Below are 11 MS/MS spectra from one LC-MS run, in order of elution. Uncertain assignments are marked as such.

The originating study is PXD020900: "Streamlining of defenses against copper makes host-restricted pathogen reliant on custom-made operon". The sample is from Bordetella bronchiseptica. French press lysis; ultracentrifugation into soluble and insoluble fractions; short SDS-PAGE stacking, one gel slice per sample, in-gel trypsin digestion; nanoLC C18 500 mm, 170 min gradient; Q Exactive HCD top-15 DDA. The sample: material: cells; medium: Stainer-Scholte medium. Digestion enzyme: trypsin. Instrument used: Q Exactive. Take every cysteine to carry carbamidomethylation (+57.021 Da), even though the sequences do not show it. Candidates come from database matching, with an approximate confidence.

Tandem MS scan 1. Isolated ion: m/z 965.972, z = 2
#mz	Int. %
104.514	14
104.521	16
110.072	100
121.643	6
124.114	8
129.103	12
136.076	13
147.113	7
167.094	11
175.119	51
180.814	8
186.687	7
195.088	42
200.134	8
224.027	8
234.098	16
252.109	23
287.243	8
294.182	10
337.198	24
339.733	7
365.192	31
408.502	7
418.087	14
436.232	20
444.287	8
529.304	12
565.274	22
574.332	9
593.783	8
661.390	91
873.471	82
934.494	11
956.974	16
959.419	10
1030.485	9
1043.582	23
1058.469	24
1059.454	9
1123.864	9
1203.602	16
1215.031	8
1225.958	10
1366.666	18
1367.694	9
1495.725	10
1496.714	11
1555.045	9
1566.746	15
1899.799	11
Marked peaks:
Imm-H	110.072
Imm-Y	136.076
a2	167.094
y1	175.119
b2	195.088
b3-H2O	234.098
b3	252.109
a4	337.198
b4	365.192
b5	436.232
b6	565.274
y10-NH3^2+	593.783
y5	661.390
y7	873.471
prec-H2O^2+	956.974
b9	959.419
a10	1030.485
y9	1043.582
b10	1058.469
y10	1203.602
y11	1366.666
y12	1495.725
y13	1566.746
Peptide candidates:
- HGGLAEYCAVPDHHLVR, 0.99
Monoisotopic mass: 1929.9268 Da
Share of listed intensity explained: 72%
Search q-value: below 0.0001
Organism: Bordetella bronchiseptica

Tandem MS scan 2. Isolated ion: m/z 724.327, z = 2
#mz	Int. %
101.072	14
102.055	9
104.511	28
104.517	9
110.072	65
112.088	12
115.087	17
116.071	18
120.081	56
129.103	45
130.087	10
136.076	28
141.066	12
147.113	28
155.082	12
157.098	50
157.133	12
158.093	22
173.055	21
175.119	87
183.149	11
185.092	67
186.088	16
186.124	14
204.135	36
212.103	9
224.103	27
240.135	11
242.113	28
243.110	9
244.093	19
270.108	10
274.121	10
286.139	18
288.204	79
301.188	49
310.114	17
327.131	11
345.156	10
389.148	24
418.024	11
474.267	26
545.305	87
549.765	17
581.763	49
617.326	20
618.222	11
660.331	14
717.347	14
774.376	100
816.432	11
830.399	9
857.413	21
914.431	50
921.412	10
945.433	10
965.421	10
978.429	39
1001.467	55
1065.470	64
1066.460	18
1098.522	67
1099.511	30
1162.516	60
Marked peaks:
Imm-E	102.055
Imm-R-NH3	112.088
y1-NH3	158.093
b2	173.055
y1	175.119
internal-PSG-H2O	224.103
internal-PSG	242.113
internal-GDA	244.093
b3	286.139
y2	288.204
internal-PSGM[+15.9949]	389.148
y4	474.267
y5	545.305
y12-CH4SO^2+	549.765
y12^2+	581.763
y6	660.331
y7	717.347
y8	774.376
y9-CH4SO	857.413
y10-CH4SO	914.431
y9	921.412
y10	978.429
y11-CH4SO	1001.467
y11	1065.470
y12-CH4SO	1098.522
y12	1162.516
Peptide candidates:
- GDLPSGM[+15.9949]GGDAGELR, 0.99
Monoisotopic mass: 1446.6409 Da
Share of listed intensity explained: 56%
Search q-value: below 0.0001
Organism: Bordetella bronchiseptica

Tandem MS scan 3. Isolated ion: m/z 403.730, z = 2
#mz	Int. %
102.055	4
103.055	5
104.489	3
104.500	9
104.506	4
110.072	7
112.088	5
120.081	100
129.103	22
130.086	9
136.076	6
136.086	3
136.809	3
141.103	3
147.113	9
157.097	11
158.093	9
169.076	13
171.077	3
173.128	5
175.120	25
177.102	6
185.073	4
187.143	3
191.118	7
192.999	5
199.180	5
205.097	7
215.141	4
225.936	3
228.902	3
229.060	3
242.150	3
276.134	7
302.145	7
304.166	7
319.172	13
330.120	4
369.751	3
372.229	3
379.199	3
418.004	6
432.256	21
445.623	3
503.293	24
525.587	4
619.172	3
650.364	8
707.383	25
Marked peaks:
Imm-R-NH3	112.088
Imm-F	120.081
a2	129.103
b2	157.097
y1-NH3	158.093
y1	175.120
internal-GF-CO	177.102
internal-GF	205.097
internal-ALG	242.150
internal-GFA	276.134
y3-NH3	302.145
b3	304.166
y3	319.172
y4	432.256
y5	503.293
y6	650.364
y7	707.383
Peptide candidates:
- VGFALGSR, 0.99
Monoisotopic mass: 805.4446 Da
Share of listed intensity explained: 67%
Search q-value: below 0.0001
Organism: Bordetella bronchiseptica

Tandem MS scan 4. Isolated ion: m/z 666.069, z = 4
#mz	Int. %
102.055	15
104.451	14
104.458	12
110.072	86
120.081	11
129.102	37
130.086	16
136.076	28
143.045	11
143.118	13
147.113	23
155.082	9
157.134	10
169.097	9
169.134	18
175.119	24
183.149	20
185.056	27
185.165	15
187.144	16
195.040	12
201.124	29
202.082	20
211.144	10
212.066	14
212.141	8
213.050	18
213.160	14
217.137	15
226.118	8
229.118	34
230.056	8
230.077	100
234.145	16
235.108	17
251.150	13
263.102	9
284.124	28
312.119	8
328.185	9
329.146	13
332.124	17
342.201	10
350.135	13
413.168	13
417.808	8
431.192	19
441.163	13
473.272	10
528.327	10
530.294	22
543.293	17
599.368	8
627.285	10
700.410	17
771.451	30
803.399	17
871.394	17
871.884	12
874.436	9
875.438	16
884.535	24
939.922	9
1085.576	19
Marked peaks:
Imm-E	102.055
Imm-H	110.072
y1-H2O	129.102
y1-NH3	130.086
y1	147.113
a2	202.082
b2-H2O	212.066
b2-NH3	213.050
internal-GPA	226.118
b2	230.077
y2	234.145
b3-NH3	312.119
internal-VEV	328.185
b3	329.146
internal-EVL	342.201
b4-NH3	441.163
y5	473.272
y6	530.294
y17^2+	871.394
y18^2+	939.922
Peptide candidates:
- DNVEVLLHDDDVDRTSNGHGPAASK, 0.90
Monoisotopic mass: 2660.2426 Da
Share of listed intensity explained: 40%
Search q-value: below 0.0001
Organism: Bordetella bronchiseptica
Another precursor seems to contribute: DFSVIATAPQKR (2+, m/z 666.87): y1 175.119, b2 263.102, b3 350.135, y4 528.327, y5 599.368, y6 700.410, y7 771.451, y8 884.535

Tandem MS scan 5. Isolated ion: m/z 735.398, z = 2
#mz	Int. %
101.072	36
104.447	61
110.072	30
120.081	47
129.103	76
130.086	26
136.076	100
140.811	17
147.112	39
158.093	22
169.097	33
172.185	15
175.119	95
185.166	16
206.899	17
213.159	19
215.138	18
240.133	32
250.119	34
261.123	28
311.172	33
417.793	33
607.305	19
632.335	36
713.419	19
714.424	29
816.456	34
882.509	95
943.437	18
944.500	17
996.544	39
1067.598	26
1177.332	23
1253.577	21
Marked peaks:
Imm-Q	101.072
Imm-Y	136.076
y1-NH3	158.093
y1	175.119
internal-PAA	240.133
b2	261.123
internal-PAAA	311.172
y6	714.424
y8	882.509
y9	996.544
y10	1067.598
Peptide candidates:
- YPAAANPALQAQVR, 0.90
Monoisotopic mass: 1468.7787 Da
Share of listed intensity explained: 44%
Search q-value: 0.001
Organism: Bordetella bronchiseptica

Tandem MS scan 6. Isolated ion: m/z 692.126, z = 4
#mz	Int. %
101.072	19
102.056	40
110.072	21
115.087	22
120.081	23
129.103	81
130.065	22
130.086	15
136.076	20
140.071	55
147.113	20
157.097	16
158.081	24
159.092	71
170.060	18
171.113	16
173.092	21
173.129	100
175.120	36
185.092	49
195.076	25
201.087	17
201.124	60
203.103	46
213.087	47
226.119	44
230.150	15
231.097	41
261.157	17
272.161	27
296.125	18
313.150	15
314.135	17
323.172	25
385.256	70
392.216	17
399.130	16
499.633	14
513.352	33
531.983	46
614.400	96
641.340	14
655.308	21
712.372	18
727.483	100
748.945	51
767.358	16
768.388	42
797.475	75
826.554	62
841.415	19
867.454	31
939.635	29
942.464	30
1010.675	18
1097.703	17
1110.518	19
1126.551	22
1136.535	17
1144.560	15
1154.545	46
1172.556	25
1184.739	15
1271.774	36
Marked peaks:
Imm-Q	101.072
a1	102.056
internal-TA	173.092
y1	175.120
internal-EA	201.087
a2	203.103
b2-H2O	213.087
internal-PQ	226.119
internal-TK	230.150
b2	231.097
internal-SAL	272.161
internal-PQS	313.150
b3-H2O	314.135
internal-PPQ	323.172
y3	385.256
y14^3+	499.633
y4	513.352
y15^3+	531.983
y5	614.400
y6	727.483
y14^2+	748.945
y15^2+	797.475
y7	826.554
y8	939.635
y9	1010.675
y10	1097.703
a11	1144.560
b11-H2O	1154.545
b11	1172.556
y11	1184.739
y12	1271.774
Peptide candidates:
- ETTEANRPTATPPQSSSALVITKPLR, 0.99
Monoisotopic mass: 2764.4719 Da
Share of listed intensity explained: 54%
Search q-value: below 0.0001
Organism: Bordetella bronchiseptica

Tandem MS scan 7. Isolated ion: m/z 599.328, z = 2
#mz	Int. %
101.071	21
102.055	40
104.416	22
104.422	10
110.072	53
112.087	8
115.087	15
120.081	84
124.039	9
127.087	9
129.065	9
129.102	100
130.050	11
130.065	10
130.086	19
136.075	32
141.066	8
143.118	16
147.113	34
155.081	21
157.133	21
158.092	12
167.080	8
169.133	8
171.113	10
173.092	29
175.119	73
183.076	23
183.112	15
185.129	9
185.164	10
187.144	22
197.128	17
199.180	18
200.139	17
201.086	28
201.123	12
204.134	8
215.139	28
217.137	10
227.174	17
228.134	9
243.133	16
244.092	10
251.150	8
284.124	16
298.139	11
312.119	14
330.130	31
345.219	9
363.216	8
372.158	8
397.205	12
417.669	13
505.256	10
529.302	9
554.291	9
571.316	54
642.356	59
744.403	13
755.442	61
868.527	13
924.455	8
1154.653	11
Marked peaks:
a1	102.055
Imm-R-NH3	112.087
y1-NH3	158.092
a2	173.092
y1	175.119
b2-H2O	183.076
b2	201.086
internal-APE	298.139
b3-H2O	312.119
b3	330.130
y3	345.219
internal-APEV	397.205
y5-NH3	554.291
y5	571.316
y6	642.356
y7	755.442
y8	868.527
Peptide candidates:
- EAEILAPEVAR, 0.99
Monoisotopic mass: 1196.6401 Da
Share of listed intensity explained: 36%
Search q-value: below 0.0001
Organism: Bordetella bronchiseptica

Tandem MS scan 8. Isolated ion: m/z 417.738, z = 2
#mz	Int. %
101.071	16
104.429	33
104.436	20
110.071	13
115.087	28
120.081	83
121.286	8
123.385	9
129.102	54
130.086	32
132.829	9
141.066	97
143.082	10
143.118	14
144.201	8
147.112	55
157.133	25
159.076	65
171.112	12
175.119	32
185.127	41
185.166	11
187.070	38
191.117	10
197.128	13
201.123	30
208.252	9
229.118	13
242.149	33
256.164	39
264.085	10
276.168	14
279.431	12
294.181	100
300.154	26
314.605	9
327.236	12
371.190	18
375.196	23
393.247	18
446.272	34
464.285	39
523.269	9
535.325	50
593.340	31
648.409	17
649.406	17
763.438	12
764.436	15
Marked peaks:
internal-AA-CO	115.087
Imm-F	120.081
y1-H2O	129.102
y1-NH3	130.086
internal-AA	143.082
internal-AV-CO	143.118
y1	147.112
internal-LA-CO	157.133
a2	159.076
internal-AV	171.112
internal-LA	185.127
b2	187.070
internal-DL-CO	201.123
internal-DL	229.118
internal-AAV	242.149
internal-LAA	256.164
y2-H2O	276.168
y2	294.181
b3	300.154
b4	371.190
y3	393.247
y4-H2O	446.272
y4	464.285
y5	535.325
y6	648.409
y7	763.438
Peptide candidates:
- ADLAAVFK, 0.99
Monoisotopic mass: 833.4647 Da
Share of listed intensity explained: 68%
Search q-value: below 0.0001
Organism: Bordetella bronchiseptica

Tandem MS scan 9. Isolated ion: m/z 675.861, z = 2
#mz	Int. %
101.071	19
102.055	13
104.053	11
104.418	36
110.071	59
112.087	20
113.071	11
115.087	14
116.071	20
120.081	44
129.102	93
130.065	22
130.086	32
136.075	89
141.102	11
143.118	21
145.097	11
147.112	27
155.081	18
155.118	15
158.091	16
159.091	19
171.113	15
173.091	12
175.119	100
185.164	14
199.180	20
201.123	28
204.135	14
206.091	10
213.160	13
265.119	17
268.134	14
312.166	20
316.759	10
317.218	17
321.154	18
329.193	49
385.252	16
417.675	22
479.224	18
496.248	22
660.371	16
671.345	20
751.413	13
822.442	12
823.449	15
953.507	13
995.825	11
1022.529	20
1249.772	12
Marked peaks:
Imm-Q	101.071
Imm-E	102.055
Imm-R-NH3	112.087
y1-NH3	158.091
y1	175.119
y3-NH3	312.166
y3	329.193
b4-NH3	479.224
b4	496.248
y7	671.345
b7	751.413
b8	822.442
b10	1022.529
Peptide candidates:
- [-17.0265]-QRIDALAAAEPGR, 0.99
Monoisotopic mass: 1349.7052 Da
Share of listed intensity explained: 29%
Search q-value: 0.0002
Organism: Bordetella bronchiseptica

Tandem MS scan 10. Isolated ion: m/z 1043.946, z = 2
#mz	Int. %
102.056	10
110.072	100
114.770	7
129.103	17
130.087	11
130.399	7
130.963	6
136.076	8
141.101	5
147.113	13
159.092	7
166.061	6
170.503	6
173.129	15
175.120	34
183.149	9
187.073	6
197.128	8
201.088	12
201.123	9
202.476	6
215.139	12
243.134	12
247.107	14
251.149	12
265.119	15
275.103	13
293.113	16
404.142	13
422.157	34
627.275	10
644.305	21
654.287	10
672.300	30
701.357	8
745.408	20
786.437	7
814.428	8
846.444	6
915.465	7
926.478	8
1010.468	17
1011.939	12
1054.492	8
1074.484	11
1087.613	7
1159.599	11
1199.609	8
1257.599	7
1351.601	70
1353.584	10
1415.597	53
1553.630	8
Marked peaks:
a1	102.056
Imm-H	110.072
Imm-Y	136.076
internal-LS-CO	173.129
y1	175.120
internal-LS	201.123
internal-EI-CO	215.139
internal-EI	243.134
internal-IH	251.149
a2	265.119
b2-H2O	275.103
b2	293.113
b3-H2O	404.142
b3	422.157
a5	644.305
b5-H2O	654.287
b5	672.300
y9-CH4SO	1010.468
y12-CH4SO	1351.601
y12	1415.597
Peptide candidates:
- EYEIHPEDYGLSM[+15.9949]MSNR, 0.50
- EYEIHPEDYGLSMM[+15.9949]SNR, 0.40
Too few site-determining ions to place the modification firmly.
Organism: Bordetella bronchiseptica

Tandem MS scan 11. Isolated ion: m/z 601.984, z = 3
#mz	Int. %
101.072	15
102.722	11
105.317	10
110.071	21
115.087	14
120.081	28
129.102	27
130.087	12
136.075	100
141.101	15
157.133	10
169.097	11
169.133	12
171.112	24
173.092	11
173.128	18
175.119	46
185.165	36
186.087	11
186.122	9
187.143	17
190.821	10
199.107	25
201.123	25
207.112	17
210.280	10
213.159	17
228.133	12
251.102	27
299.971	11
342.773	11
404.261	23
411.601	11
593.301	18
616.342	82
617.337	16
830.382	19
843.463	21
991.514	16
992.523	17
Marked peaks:
Imm-Y	136.075
internal-PA-CO	141.101
internal-PA	169.097
a2	171.112
y1	175.119
internal-AN	186.087
b2	199.107
internal-LN	228.133
y3	404.261
y5	616.342
b8-H2O	830.382
y7	843.463
Peptide candidates:
- TPANMLGYLNLPDKTR, 0.90
Monoisotopic mass: 1802.9349 Da
Share of listed intensity explained: 46%
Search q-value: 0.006
Organism: Bordetella bronchiseptica